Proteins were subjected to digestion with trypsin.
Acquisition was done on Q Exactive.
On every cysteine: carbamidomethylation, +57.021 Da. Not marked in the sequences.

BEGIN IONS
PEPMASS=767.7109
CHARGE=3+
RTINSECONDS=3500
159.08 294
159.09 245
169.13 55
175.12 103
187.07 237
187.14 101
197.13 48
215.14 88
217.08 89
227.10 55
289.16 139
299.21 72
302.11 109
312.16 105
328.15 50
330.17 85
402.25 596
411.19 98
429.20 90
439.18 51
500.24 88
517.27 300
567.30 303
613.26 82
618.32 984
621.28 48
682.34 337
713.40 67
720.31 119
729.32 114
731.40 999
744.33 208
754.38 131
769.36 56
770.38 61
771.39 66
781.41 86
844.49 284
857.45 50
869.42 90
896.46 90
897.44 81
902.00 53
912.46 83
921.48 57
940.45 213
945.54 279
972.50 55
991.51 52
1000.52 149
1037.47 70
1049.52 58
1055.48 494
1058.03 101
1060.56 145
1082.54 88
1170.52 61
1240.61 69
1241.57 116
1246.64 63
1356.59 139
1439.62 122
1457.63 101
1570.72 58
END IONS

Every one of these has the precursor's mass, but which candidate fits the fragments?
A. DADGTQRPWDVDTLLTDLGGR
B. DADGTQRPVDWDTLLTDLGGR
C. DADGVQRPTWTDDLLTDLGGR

B.

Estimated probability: 99%
Annotated peaks:
mz,ion
159.08,a_2+
159.09,imm W
169.13,int PV-CO
175.12,y_1+
187.07,b_2+
187.14,int TL-CO
197.13,int PV
215.14,int TL
217.08,int DT
289.16,y_3+
312.16,int PVD
330.17,int DTL
402.25,y_4+
500.24,y_5-NH3+
517.27,y_5+
613.26,int PVDWD
618.32,y_6+
621.28,b_11++
713.40,y_7-H2O+
720.31,b_13-H2O++
729.32,b_13++
731.40,y_7+
744.33,b_7+
844.49,y_8+
857.45,y_15++
921.48,y_16++
940.45,b_9+
945.54,y_9+
991.51,y_18-H2O++
1000.52,y_18++
1037.47,b_10-H2O+
1049.52,y_19-NH3++
1055.48,b_10+
1058.03,y_19++
1060.56,y_10+
1246.64,y_11+
1356.59,b_12+
1439.62,b_13-H2O+
1457.63,b_13+
1570.72,b_14+